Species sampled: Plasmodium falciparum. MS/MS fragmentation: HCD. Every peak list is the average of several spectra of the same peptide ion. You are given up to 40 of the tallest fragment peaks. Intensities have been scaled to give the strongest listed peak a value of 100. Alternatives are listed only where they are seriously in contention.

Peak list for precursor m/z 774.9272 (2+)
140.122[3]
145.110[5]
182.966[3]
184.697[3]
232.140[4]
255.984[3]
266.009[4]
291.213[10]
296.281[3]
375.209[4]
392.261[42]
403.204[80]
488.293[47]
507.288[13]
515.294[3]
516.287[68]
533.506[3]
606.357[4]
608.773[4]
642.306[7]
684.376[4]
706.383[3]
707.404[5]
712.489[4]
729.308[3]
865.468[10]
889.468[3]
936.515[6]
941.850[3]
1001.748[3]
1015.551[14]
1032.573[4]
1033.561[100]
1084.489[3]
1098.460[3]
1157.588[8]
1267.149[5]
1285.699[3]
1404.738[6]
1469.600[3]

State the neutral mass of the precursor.
(m/z − 1.00728) × 2 = 1547.840 Da.

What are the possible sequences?
(+144.10)-SGNIPAGTTVDTK(+144.10) - confident, 99%

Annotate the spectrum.
1033.561 is y9, 403.204 is b3, 516.287 is b4, 488.293 is a4, 392.261 is y2, 1015.551 is y9-H2O, 507.288 is y3, 291.213 is y1, 865.468 is y7, 1157.588 is b11, 936.515 is y8, 145.110 is tag ion, 707.404 is y5, 606.357 is y4, 232.140 is b1, 684.376 is b6, 375.209 is a3

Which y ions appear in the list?
y1, y2, y3, y4, y5, y7, y8 and y9.